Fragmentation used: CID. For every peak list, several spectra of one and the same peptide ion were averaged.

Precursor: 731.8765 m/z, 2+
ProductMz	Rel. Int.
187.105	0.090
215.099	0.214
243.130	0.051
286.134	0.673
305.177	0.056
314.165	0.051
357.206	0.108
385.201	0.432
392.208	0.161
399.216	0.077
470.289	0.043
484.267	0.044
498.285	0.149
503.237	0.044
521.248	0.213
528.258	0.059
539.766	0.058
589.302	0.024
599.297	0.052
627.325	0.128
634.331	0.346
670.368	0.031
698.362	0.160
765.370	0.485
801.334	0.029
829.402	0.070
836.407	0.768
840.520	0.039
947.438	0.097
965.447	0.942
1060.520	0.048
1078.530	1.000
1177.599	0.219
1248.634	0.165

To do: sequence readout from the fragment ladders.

The precursor appears at m/z 731.8765 with charge 2+; its neutral mass is 1461.738 Da.

y ladder, read from the C-terminal end, beginning with water plus a proton (19.018):
y? 305.177: +286.159 = a stretch that the mass alone does not identify
y? 392.208: +87.031 = S
y? 521.248: +129.040 = E
y? 634.331: +113.083 = L/I
y? 765.370: +131.039 = M
y? 836.407: +71.037 = A
y? 965.447: +129.040 = E
y? 1078.530: +113.083 = L/I
y? 1177.599: +99.069 = V
y? 1248.634: +71.035 = A
The gap from the last y ion to the whole peptide (MH+) is 214.11, which corresponds to maybe D + V; order not shown

Series: b; read from: N-terminus; start: a proton (1.007):
b2 215.099: +214.092 = maybe D + V; order not shown
b3 286.134: +71.035 = A
b4 385.201: +99.067 = V
b5 498.285: +113.084 = L/I
b6 627.325: +129.040 = E
b7 698.362: +71.037 = A
b8 829.402: +131.040 = M

Reading, N- to C-terminus: <gap 214.092>AVLEAMLES<gap 286.159> (unresolved stretches are given as masses). Leu and Ile weigh the same, so both are written L.

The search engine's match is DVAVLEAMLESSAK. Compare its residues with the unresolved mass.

Gap 214.092 -> DV (214.095)
Gap 286.159 -> SAK (286.164)
Its calculated mass is 1461.738 Da, and the precursor gives 1461.738.

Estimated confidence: 99%
Fragment matches: 1078.530 -> y10; 965.447 -> y9; 836.407 -> y8; 286.134 -> b3; 765.370 -> y7; 385.201 -> b4; 634.331 -> y6; 1177.599 -> y11; 215.099 -> b2; 521.248 -> y5; 1248.634 -> y12; 392.208 -> y4; 698.362 -> b7; 498.285 -> b5; 627.325 -> b6; 357.206 -> a4; 947.438 -> y9-H2O; 187.105 -> a2; 829.402 -> b8; 539.766 -> y10^2; 305.177 -> y3; 243.130 -> int. LE; 314.165 -> int. LEA; 1060.520 -> y10-H2O; 503.237 -> y5-H2O; 470.289 -> a5; 670.368 -> a7; 589.302 -> y11^2